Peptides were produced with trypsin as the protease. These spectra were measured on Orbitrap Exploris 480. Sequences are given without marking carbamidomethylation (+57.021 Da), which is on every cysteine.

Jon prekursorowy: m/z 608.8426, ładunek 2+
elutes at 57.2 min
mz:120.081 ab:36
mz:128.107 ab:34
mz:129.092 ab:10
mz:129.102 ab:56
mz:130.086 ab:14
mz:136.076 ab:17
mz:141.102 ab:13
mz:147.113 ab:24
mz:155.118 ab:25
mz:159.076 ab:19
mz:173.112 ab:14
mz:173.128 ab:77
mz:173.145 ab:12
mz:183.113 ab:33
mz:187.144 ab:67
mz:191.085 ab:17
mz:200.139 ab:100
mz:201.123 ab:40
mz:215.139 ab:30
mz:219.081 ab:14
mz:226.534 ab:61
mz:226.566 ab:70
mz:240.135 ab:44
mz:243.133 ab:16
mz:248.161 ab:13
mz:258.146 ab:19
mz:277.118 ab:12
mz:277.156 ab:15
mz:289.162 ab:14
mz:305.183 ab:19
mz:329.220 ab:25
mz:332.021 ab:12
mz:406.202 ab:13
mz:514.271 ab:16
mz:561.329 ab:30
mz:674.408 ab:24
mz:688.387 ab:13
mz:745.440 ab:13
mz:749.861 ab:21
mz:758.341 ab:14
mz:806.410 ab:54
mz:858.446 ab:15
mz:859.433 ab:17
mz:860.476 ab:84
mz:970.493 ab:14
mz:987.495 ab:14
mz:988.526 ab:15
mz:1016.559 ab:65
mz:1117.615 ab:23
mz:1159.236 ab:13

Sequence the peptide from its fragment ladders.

Precursor m/z = 608.8426, charge = 2+, neutral mass = 1215.671 Da.

y series, read from the C-terminus, starting from water plus a proton (19.018):
y1 147.113: +128.095 = K
y2 248.161: +101.048 = T
y ion 561.329: +313.168 = an unassigned stretch
y ion 674.408: +113.079 = L/I
y ion 745.440: +71.032 = A
y ion 860.476: +115.036 = D
y ion 1016.559: +156.083 = possibly R, or G + V (order not shown)
y ion 1117.615: +101.056 = T
Taking the last y ion from MH+ leaves 99.06 = V

b ladder, starting at 1.007 for a proton, read from the N-terminus:
b2 201.123: +200.116 = possibly L/I + S, or T + V (order not shown)
b3 258.146: +57.023 = G

Between the cleavages of b 258.146 and y 860.476, by the precursor mass: 99.06 = V

Together the steps give VTGVDAL[gap 313.168]TK, with each open stretch written as its mass. I and L are not distinguished.

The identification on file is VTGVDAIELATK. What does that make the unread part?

The gap of 313.168 is ELA, calculated 313.164.
Calculated mass 1215.671 Da; observed 1215.671 Da.

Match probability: 99%
Peaks accounted for: y8+ at 860.48, a2+ at 173.13, y10+ at 1016.56, y1-H2O+ at 129.10, b3-H2O+ at 240.14, b2+ at 201.12, b2-H2O+ at 183.11, y5+ at 561.33, y6+ at 674.41, y1+ at 147.11, y11+ at 1117.62, b3+ at 258.15, y1-NH3+ at 130.09, y2+ at 248.16, y7+ at 745.44